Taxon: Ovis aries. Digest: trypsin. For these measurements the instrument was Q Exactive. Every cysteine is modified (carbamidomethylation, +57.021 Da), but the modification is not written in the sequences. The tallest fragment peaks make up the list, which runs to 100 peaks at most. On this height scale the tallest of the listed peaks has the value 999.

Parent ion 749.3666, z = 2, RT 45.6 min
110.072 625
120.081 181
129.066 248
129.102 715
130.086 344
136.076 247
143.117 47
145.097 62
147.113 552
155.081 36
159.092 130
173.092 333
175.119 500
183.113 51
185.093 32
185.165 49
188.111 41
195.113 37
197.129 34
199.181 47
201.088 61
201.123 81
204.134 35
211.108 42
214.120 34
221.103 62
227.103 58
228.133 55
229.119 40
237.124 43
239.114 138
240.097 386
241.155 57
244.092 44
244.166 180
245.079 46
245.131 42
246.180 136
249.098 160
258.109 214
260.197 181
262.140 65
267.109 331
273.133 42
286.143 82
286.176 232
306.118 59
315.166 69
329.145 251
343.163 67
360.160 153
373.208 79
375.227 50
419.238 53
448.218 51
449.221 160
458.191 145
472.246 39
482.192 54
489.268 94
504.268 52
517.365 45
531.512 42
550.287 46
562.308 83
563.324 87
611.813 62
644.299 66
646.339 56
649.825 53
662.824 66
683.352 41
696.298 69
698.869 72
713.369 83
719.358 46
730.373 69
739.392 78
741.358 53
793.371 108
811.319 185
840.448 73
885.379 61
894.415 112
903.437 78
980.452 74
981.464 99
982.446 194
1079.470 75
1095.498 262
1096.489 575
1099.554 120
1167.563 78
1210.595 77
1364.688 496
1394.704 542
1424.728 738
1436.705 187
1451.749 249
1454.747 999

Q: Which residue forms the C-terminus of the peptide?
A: K = lysine.

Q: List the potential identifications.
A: HESQVDDVVNDLK - 0.90

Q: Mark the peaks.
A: immonium H (110.072); y1-H2O (129.102); y1-NH3 (130.086); y1 (147.113); a2 (239.114); b2-H2O (249.098); y2 (260.197); b2 (267.109); y3 (375.227); y4-NH3 (472.246); b4 (482.192); y4 (489.268); b6 (696.298); b7 (811.319)